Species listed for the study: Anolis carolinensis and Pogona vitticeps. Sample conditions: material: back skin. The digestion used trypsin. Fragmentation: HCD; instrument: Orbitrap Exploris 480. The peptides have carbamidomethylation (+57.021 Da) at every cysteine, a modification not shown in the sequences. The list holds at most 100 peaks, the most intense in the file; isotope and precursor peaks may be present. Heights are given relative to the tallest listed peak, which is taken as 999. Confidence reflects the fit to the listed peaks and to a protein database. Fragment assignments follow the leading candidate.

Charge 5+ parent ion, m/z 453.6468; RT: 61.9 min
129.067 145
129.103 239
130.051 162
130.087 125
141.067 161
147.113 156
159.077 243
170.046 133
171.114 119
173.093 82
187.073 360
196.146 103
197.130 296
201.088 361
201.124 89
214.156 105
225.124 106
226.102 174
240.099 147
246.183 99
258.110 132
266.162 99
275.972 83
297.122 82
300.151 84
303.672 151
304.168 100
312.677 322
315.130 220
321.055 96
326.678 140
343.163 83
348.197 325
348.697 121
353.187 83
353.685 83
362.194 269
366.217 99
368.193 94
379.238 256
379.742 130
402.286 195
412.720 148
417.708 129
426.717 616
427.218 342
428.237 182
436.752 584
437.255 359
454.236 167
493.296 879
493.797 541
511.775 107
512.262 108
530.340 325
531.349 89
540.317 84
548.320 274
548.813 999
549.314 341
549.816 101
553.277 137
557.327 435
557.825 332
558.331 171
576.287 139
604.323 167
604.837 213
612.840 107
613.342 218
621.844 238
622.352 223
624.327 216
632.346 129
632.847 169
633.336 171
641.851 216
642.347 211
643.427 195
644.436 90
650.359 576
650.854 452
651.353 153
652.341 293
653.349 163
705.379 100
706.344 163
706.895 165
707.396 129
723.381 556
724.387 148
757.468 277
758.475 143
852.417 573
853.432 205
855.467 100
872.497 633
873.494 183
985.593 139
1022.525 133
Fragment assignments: y1 147.113 | y2 246.183 | y3 402.286 | y4 530.340 | y5 643.427 | y6 757.468 | y6++ 379.238 | y7 872.497 | y7++ 436.752 | y8 985.593 | y8++ 493.296 | y9++ 557.327 | y10++ 621.844 | y11++ 650.359 | y12++ 706.895 | b2 266.162 | b5 553.277 | b6 652.341 | b6++ 326.678 | b7 723.381 | b7++ 362.194 | b8 852.417 | b8++ 426.717 | b10 1022.525 | b10++ 511.775 | b11++ 576.287 | y1-H2O 129.103 | y1-NH3 130.087 | y7-NH3 855.467 | y7-NH3++ 428.237 | y9-H2O++ 548.320 | y9-NH3++ 548.813 | y10-H2O++ 612.840 | y10-NH3++ 613.342 | y11-NH3++ 641.851 | b7-H2O 705.379 | b7-NH3 706.344 | b7-H2O++ 353.187 | b7-NH3++ 353.685 | b8-H2O++ 417.708 | int. AD-CO 159.077 | int. VA 171.114 | int. AE-CO 173.093 | int. AD 187.073 | int. AE 201.088 | int. TV 201.124 | int. EQ-H2O 240.099 | int. EQ 258.110 | int. GEQ-H2O 297.122 | int. GEQ 315.130 | int. IDN 343.163 | y6++ isotope 379.742 | b8++ isotope 427.218 | y7++ isotope 437.255 | y8++ isotope 493.797 | y9-NH3++ isotope 549.314 | y9-NH3++ 2nd isotope 549.816 | y9++ isotope 557.825 | y9++ 2nd isotope 558.331 | y11-NH3++ isotope 642.347 | y5 isotope 644.436 | b6 isotope 653.349 | y12++ isotope 707.396 | b7 isotope 724.387 | y6 isotope 758.475 | y7 isotope 873.494
Putative peptide: KHADTVAELGEQIDNLQRVK, probability 99%
Mass error: +2.5 ppm; Matched intensity: 75%; Bonds covered: 16 of 19; Order not fixed by the main ion series: K1-H2, A3-T5